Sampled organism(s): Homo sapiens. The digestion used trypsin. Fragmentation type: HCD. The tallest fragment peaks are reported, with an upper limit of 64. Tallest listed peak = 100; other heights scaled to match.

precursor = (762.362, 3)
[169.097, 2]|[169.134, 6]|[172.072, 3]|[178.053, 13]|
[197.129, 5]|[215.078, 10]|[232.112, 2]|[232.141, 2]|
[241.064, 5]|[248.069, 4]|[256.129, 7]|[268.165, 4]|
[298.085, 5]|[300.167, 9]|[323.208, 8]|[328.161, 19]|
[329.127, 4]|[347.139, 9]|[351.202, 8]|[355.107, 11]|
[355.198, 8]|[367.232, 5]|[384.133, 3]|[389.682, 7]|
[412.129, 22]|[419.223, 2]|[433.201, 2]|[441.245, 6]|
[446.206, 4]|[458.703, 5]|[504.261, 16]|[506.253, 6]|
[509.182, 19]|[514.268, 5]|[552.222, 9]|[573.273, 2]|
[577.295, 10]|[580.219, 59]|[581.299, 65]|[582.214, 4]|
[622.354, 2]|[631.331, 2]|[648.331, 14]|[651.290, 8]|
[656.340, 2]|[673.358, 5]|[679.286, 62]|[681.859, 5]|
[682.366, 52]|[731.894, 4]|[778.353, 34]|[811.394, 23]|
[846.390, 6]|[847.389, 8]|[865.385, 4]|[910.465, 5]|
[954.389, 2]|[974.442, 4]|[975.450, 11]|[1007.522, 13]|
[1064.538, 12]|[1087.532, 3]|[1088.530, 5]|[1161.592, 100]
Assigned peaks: 419.223 y4+, 506.253 y5+, 577.295 y6+, 648.331 y7+, 811.394 y8+, 910.465 y9+, 1007.522 y10+, 504.261 y10++, 1064.538 y11+, 1161.592 y12+, 581.299 y12++, 241.064 b2+, 298.085 b3+, 355.107 b4+, 412.129 b5+, 509.182 b6+, 580.219 b7+, 679.286 b8+, 778.353 b9+, 865.385 b10+, 384.133 a5+, 552.222 a7+, 651.290 a8+, 169.097 internal PA, 169.134 internal VP-CO, 172.072 internal GGG, 197.129 internal VP, 248.069 internal SC(cam), 268.165 internal PAV, 329.127 internal VSC(cam)-H2O, 347.139 internal VSC(cam), 351.202 internal VPGP, 367.232 internal PAVV, 446.206 internal VVSC(cam), 514.268 internal PGPVY
Proposed sequence: C(pyrocam)PGGGPAVVSC(cam)VPGPVYAASSGQK
Match confidence: 75%
Alternatives: another sequence or form (confidence 25%)
Precursor neutral mass: 2284.064 Da